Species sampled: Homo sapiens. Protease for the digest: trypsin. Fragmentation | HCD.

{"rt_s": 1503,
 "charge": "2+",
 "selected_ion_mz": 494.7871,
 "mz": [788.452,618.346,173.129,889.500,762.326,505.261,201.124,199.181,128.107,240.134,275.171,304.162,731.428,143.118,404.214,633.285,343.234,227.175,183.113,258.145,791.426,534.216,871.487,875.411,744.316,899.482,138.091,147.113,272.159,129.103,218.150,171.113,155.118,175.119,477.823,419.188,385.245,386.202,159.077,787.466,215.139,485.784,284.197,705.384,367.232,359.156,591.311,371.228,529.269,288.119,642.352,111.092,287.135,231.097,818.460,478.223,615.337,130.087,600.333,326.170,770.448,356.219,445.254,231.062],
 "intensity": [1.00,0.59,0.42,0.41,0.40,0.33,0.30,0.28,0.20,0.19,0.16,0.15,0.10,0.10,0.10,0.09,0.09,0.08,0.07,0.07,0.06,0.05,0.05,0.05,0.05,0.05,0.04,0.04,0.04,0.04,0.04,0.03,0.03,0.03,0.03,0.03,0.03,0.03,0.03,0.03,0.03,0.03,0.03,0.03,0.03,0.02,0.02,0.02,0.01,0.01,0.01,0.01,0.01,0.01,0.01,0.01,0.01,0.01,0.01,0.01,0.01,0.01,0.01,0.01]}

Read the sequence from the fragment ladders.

In neutral form, the 2+ precursor at m/z 494.7871 has a mass of 987.560 Da.

y fragments, read from the C-terminus, starting with one water and one proton (19.018):
y1 147.113: +128.095 = K
y2 218.150: +71.037 = A
y3 275.171: +57.021 = G
y4 404.214: +129.043 = possibly E
y5 505.261: +101.047 = T
y6 618.346: +113.085 = L/I
y7 731.428: +113.082 = L/I
y8 788.452: +57.024 = G
y9 889.500: +101.048 = T
From the last y ion up to MH+: 99.07 = V

b ladder, starting at 1.007 for a proton, read from the N-terminus:
b2 201.124: +200.117 = a gap that fits L/I + S, or T + V (order open)
b3 258.145: +57.021 = G
b4 371.228: +113.083 = L/I

Result: VTGLLT[129.043]GAK, incomplete where a mass is shown. Leu and Ile weigh the same, so both are written L.

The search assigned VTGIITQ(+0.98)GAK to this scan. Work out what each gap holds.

129.043: Q(+0.98), 129.043 by calculation
Total: 987.560 Da calculated, 987.560 Da from the precursor.

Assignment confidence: 99%
Annotated peaks: 147.113: y1, 218.150: y2, 275.171: y3, 404.214: y4, 505.261: y5, 618.346: y6, 731.428: y7, 788.452: y8, 889.500: y9, 445.254: y9++, 201.124: b2, 258.145: b3, 371.228: b4, 129.103: y1-H2O, 130.087: y1-NH3, 386.202: y4-H2O, 600.333: y6-H2O, 770.448: y8-H2O, 871.487: y9-H2O, 183.113: b2-H2O, 240.134: b3-H2O, 173.129: a2, 343.234: a4, 485.784: precursor-H2O++, 143.118: int(GI-CO), 159.077: int(TG), 171.113: int(GI), 199.181: int(II-CO), 215.139: int(IT), 227.175: int(II), 231.097: int(TQ(+0.98)), 272.159: int(TGI), 284.197: int(GII), 288.119: int(TQ(+0.98)G), 359.156: int(TQ(+0.98)GA), 385.245: int(TGII)